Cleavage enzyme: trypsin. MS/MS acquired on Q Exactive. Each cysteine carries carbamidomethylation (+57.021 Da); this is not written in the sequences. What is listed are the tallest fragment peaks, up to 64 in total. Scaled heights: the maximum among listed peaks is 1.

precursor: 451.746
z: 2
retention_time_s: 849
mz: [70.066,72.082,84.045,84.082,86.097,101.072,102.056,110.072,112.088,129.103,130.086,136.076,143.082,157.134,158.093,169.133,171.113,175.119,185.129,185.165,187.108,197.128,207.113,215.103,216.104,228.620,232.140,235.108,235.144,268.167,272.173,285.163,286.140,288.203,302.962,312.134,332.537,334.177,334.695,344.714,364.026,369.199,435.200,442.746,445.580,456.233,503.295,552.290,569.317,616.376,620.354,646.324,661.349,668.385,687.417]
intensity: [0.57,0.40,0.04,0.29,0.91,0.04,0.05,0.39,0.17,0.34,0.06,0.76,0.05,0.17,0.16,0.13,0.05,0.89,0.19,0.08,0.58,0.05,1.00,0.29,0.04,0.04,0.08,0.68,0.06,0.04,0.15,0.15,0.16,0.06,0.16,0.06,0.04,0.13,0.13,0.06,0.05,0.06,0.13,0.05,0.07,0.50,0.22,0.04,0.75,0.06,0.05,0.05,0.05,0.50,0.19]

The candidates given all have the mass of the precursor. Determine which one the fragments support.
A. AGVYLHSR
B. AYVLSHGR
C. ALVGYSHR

B - AYVLSHGR. Matching the b and y ions to the spectrum gives 1 for A, 11 for B and 2 for C.

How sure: almost certain, 99%
Peak labels:
207.113 → a2
86.097 → L/I immonium
175.119 → y1
136.076 → Y immonium
569.317 → y5
235.108 → b2
668.385 → y6
456.233 → y4
72.082 → V immonium
110.072 → H immonium
112.088 → R-NH3 immonium
158.093 → y1-NH3
285.163 → y5++
334.695 → y6++
334.177 → b3
232.140 → y2
369.199 → y3
442.746 → precursor-H2O++
552.290 → y5-NH3
228.620 → y4++